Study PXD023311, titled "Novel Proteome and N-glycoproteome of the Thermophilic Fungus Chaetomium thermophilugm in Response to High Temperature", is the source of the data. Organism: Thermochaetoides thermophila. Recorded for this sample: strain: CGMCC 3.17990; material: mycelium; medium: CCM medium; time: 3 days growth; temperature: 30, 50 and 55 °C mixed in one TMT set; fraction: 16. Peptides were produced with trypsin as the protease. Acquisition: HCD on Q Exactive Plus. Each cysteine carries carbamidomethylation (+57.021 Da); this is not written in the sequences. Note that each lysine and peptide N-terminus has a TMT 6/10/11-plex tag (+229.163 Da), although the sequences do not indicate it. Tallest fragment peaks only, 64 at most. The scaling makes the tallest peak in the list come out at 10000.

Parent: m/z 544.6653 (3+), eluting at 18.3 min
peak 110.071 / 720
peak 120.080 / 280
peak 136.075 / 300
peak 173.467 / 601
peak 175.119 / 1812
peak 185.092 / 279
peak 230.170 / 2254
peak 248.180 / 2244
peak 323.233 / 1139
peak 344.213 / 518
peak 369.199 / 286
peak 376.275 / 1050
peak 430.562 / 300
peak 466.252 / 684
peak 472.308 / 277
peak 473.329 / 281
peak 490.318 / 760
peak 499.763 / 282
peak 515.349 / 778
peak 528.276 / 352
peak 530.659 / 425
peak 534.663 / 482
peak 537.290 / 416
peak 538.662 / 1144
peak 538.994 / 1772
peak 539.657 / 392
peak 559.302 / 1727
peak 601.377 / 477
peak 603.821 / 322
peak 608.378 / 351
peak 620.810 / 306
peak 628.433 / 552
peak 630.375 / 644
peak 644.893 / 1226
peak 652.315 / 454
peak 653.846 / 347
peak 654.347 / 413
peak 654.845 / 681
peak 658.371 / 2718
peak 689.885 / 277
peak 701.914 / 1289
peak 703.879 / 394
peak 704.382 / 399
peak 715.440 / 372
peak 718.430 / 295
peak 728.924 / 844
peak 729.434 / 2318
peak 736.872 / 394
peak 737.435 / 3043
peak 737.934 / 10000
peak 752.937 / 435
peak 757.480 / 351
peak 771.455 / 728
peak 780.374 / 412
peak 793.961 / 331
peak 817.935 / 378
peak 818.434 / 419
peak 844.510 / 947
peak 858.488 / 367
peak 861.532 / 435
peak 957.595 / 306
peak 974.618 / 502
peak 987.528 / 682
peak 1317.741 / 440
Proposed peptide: NSAGVLSEIKR (0.99)
Modifications: only the fixed ones
Chemical formula: C65[13C]8H128N18[15N]2O21
Precursor mass error: -1.9 ppm
Intensity explained: 41%
Protein match: Glucanase (CTHT_0031000, G0S477)
Taxon: Chaetomium thermophilum
Order not fixed by the main ion series: A3-G4, I9-K10
Interpreted peaks:
175.119: y1
230.170: cleaved tag
323.233: y3^2
344.213: b1
515.349: y2-17
538.662: precursor-18^3
538.994: precursor-17^3
559.302: b4
601.377: y9^2
628.433: y3-17
630.375: a5
644.893: y10^2
658.371: b5
729.434: b10^2
757.480: y4-17
771.455: b6
844.510: y5-17
858.488: b7
861.532: y5
957.595: y6-17
974.618: y6
987.528: b8